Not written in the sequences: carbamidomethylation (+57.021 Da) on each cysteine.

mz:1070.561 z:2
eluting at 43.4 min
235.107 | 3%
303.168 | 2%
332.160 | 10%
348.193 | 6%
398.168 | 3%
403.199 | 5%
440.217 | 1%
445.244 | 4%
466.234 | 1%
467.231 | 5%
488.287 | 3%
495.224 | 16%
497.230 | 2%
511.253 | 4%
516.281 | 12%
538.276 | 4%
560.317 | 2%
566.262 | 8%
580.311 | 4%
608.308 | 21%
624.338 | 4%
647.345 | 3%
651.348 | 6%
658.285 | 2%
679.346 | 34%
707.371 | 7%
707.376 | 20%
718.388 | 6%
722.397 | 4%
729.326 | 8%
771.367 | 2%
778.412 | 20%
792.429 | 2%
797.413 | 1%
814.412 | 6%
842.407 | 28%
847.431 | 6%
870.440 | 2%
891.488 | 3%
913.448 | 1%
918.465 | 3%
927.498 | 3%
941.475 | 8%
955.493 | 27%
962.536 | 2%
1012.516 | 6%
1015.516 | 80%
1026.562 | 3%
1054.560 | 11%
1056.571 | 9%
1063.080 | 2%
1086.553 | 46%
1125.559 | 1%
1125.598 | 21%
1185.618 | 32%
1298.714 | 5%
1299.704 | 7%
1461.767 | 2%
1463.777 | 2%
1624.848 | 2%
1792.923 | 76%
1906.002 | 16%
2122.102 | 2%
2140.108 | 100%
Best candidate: YALPAYYIVAPAEASSNLAR [high]
Mods: none
Calculated monoisotopic mass: 2139.1001 Da
Bond coverage: 14 of 19
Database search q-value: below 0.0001
Source protein: Glutamyl-tRNA(Gln) amidotransferase subunit A (gatA, B8GZJ5)
Order not fixed by the main ion series: Y1-A2, S16-R20
Fragment ions: b2 (235.107), PAY internal (332.160), b3 (348.193), AYY internal (398.168), YYI internal (440.217), b4 (445.244), a5 (488.287), PAYY internal (495.224), AYYI internal (511.253), b5 (516.281), y5 (560.317), PAYYI internal (608.308), y6 (647.345), a6 (651.348), b6 (679.346), PAYYIV internal (707.376), y7 (718.388), a7 (814.412), b7 (842.407), y8 (847.431), y9 (918.465), a8 (927.498), b8 (955.493), y10 (1015.516), a9 (1026.562), b9 (1054.560), y11 (1086.553), b10 (1125.598), y12 (1185.618), y13 (1298.714), y14 (1461.767), y15 (1624.848), y17 (1792.923), y18 (1906.002), parent (2140.108)

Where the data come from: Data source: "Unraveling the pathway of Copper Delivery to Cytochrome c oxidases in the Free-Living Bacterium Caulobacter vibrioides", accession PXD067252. organism=Caulobacter vibrioides NA1000. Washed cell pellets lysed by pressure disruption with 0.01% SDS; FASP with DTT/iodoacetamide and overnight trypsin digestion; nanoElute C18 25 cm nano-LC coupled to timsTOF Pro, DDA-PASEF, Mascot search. The sample: strain: NA1000; material: whole cells. The protease here was trypsin. Analysis was carried out on timsTOF Pro.